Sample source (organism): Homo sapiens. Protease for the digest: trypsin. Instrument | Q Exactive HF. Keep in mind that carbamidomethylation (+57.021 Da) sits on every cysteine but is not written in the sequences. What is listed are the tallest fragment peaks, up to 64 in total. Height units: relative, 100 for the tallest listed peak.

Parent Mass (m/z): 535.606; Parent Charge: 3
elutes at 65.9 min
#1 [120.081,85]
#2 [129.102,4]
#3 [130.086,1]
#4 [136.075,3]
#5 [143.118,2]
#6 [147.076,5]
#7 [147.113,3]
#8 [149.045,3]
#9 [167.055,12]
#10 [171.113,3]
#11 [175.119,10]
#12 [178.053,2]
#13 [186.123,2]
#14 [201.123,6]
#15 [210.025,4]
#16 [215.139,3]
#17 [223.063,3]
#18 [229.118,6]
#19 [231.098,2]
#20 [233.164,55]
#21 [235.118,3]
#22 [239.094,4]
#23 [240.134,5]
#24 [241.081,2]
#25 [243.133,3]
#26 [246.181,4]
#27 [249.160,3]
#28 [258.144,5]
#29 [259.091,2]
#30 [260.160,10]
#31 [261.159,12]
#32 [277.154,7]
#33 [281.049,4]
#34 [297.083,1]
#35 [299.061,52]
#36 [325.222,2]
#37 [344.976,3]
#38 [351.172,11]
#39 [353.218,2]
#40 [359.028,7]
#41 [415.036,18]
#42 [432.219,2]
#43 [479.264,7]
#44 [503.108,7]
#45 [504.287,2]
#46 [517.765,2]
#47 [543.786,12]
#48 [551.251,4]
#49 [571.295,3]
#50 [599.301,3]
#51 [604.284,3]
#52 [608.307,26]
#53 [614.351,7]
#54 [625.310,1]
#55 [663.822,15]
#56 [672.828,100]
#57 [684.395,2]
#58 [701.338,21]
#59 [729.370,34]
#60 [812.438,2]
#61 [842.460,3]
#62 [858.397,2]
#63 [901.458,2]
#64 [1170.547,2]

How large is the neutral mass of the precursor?
Using (m/z − 1.00728) × 3, the mass is 1603.796 Da.

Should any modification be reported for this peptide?
No modification to report.

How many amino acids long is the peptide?
It contains 12 residues.

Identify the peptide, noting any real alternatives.
FLEEEQQLRQER (0.99)

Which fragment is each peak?
ion	m/z
y1 +R	175.119
y3 +QE	432.219
y7^2+	479.264
y8^2+ +E	543.786
y9^2+ +E	608.307
y10^2+ +E	672.828
y11^2+ +L	729.370
b2 +FL	261.159
y4-NH3	571.295
y6-NH3	812.438
y9-H2O^2+	599.301
y10-H2O^2+	663.822
a2	233.164
internal-LE-CO	215.139
internal-EE-CO	231.098
internal-EE-H2O	241.081
internal-LE	243.133
internal-EE	259.091
imm(F)	120.081

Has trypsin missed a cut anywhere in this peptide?
1, namely after R9.